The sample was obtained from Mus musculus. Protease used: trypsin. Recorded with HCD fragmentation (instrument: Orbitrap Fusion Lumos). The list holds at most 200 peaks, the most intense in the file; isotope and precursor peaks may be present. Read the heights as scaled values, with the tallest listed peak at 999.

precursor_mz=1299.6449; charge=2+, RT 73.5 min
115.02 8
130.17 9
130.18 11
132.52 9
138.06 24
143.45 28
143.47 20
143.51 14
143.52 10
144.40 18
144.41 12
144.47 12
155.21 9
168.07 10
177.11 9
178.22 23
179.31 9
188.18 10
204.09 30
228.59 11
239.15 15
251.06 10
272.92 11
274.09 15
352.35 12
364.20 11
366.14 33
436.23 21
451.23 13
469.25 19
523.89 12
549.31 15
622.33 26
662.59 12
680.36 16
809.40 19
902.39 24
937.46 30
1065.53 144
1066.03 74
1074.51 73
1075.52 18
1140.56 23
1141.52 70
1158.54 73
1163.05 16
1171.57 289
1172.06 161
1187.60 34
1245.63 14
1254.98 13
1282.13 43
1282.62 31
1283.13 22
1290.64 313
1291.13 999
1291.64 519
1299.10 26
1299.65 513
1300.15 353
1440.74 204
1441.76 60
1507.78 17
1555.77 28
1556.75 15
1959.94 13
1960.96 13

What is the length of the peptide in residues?
The peptide is 23 residues long.

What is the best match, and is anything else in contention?
QKPDGIFQEDGPVIHQEMIGGFR
Assignment confidence: 0.99
Lower-ranked matches: none

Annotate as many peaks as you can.
1291.13 [precursor-NH3(2+)] | 1291.64 [precursor-NH3(2+) iso1] | 1299.65 [precursor(2+)] | 1300.15 [precursor(2+) iso1] | 1290.64 [precursor-H2O(2+)] | 1171.57 [y21(2+)] | 1440.74 [y13] | 1065.53 [y19(2+)] | 1066.03 [y19(2+) iso1] | 1074.51 [y9] | 1158.54 [b10] | 1141.52 [b10-NH3] | 1441.76 [y13 iso1] | 1187.60 [y10] | 937.46 [y8] | 1555.77 [y14] | 622.33 [b6-NH3] | 436.23 [y4] | 809.40 [y7] | 469.25 [b4] | 1075.52 [y9 iso1] | 680.36 [y6] | 1163.05 [y21-NH3(2+)] | 549.31 [y5] | 239.15 [b2-H2O] | 1959.94 [y17] | 451.23 [b4-H2O] | 1960.96 [y17 iso1]